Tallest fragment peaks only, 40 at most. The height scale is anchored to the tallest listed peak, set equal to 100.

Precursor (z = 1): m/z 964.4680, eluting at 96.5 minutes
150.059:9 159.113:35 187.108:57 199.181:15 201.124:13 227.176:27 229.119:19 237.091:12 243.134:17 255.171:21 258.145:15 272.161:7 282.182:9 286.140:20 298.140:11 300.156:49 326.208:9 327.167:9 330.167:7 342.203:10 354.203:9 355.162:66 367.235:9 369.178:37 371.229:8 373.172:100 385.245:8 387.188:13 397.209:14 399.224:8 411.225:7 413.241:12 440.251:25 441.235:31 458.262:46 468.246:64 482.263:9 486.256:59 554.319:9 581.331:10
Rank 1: SVADLIESM
Probability correct: 0.99
Runners-up: nothing close
Modifications: none | Calculated monoisotopic mass: 963.4583 Da | Explained intensity: 73% | Protein match: L-lactate dehydrogenase B chain (LDHB, P07195) | Species: Homo sapiens | Precursor neutral mass: 963.461 Da
Annotation: 150.059 is y_1+, 237.091 is y_2+, 187.108 is b_2+, 258.145 is b_3+, 373.172 is b_4+, 486.256 is b_5+, 355.162 is b_4-H2O+, 468.246 is b_5-H2O+, 581.331 is b_6-H2O+, 159.113 is a_2+, 458.262 is a_5+, 199.181 is internal LI-CO, 201.124 is internal DL-CO, 227.176 is internal LI, 229.119 is internal DL, 243.134 is internal IE, 286.140 is internal VAD, 300.156 is internal ADL, 330.167 is internal IES, 342.203 is internal DLI, 399.224 is internal VADL, 413.241 is internal ADLI

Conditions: organism=Homo sapiens. Digestion enzyme: none used. Acquired on Orbitrap Fusion.